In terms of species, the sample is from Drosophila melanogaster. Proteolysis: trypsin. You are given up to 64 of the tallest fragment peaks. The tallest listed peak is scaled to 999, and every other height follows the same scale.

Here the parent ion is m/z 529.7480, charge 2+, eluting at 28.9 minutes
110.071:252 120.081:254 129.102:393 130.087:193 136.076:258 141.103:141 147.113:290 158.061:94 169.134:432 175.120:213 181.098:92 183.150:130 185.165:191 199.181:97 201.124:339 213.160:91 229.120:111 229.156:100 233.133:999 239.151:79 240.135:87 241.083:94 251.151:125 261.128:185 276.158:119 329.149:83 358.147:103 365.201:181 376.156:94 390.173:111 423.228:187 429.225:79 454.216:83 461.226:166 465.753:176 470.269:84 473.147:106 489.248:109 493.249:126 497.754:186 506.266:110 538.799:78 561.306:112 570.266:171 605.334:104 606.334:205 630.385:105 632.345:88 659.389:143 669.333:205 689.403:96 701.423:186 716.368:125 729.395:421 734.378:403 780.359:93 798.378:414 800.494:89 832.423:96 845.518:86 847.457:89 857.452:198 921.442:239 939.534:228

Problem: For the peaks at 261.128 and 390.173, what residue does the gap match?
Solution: For a gap of 129.045, the match is glutamate (E), with residue mass 129.043.

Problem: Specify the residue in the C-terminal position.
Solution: Lysine, symbol K.

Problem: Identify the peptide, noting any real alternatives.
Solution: M[Oxidation]IEVM[Oxidation]FEK
Est. probability: 0.99

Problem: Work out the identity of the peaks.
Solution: 120.081 imm F; 129.102 y1-H2O+; 130.087 y1-NH3+; 147.113 y1+; 233.133 a2+; 261.128 b2+; 276.158 y2+; 358.147 int EVM[Oxidation]-H2O; 376.156 int EVM[Oxidation]; 390.173 b3+; 423.228 y3+; 497.754 prec-CH4SO++; 506.266 y4-CH4SO+; 570.266 y4+; 605.334 y5-CH4SO+; 669.333 y5+; 734.378 y6-CH4SO+; 780.359 y6-H2O+; 798.378 y6+

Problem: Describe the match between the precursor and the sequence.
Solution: The calculated value is m/z 529.7485, and the resulting error is -0.9 ppm.

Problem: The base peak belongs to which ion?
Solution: The peak at m/z 233.133 is a2+: the first 2 residues (MI), charge 1+, minus CO.

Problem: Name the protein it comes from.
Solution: Actin-related protein 2 (Arp2, P45888), residues 128 to 135.